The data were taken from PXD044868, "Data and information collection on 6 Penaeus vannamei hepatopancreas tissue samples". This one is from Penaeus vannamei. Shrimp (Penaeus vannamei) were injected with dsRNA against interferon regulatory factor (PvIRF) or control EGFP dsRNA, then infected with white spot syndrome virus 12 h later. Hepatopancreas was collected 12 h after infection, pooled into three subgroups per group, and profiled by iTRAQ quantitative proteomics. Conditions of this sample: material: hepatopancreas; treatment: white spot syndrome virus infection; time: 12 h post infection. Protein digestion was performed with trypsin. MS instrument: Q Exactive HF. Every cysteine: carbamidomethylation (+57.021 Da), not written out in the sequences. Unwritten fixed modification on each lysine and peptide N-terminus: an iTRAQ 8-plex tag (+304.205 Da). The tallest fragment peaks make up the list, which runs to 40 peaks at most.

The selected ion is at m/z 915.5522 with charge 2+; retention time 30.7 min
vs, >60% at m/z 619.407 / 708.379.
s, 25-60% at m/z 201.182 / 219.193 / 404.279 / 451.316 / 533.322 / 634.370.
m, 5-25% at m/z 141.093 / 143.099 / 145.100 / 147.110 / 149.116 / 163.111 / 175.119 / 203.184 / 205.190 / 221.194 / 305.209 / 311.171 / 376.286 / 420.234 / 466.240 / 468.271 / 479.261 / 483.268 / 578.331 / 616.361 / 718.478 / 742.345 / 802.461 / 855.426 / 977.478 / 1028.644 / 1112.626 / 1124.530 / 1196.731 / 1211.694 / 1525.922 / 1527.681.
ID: VETPAPAAAVPAK (prob. 99%)
PTMs: only the fixed ones | Chemical formula: C69[13C]14H140N20[15N]2O23 | Precursor error: +1.4 ppm | Share of listed intensity explained: 45% | Backbone bonds with an ion: 7 of 12 | Order not shown by the fragments: P4-A5, P6-A9, P11-A12
Peak identities: 451.316 is y1 | 619.407 is y3 | 718.478 is y4 | 1028.644 is y8 | 1196.731 is y10 | 404.279 is b1 | 533.322 is b2 | 634.370 is b3 | 802.461 is b5 | 1112.626 is b9 | 1211.694 is b10 | 616.361 is b3-H2O | 376.286 is a1 | 311.171 is int(APAA) | 479.261 is int(PAPAAA)